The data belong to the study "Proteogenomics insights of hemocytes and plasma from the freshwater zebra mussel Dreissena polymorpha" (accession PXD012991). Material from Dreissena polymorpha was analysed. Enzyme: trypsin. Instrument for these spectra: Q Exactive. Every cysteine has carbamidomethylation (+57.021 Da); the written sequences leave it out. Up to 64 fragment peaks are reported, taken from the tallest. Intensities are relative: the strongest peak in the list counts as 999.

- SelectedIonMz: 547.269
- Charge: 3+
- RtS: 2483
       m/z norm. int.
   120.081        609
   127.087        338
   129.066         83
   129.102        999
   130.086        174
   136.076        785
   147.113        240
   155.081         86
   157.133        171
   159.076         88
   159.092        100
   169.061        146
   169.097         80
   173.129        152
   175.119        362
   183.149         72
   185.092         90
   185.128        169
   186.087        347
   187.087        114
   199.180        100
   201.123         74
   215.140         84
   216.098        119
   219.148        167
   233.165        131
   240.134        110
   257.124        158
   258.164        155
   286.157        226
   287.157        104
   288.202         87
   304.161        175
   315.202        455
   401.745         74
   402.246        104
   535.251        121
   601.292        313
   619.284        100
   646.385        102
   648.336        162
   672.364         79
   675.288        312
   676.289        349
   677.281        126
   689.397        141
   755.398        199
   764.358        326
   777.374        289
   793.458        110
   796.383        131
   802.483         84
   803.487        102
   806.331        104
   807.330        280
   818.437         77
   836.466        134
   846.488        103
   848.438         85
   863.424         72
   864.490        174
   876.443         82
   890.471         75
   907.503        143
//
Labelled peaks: 147.11: y1 +K | 315.20: y3 +PA | 601.29: y6 +GND | 764.36: y7 +Y | 863.42: y8 +V | 535.25: b5 | 648.34: b6 +L | 777.37: b7 +E | 876.44: b8 +V | 129.10: y1-H2O | 130.09: y1-NH3 | 201.12: y2-NH3 | 169.10: b2-NH3 | 136.08: imm Y
Candidate: KGEYGLEVYGNDPAK (0.99)
Formula: C73H110N18O25 | Matched intensity: 35% | Species: Dreissena polymorpha | Neutral mass: 1638.785 Da | Residues the ladder does not order: K1-G5, G10-D12, P13-A14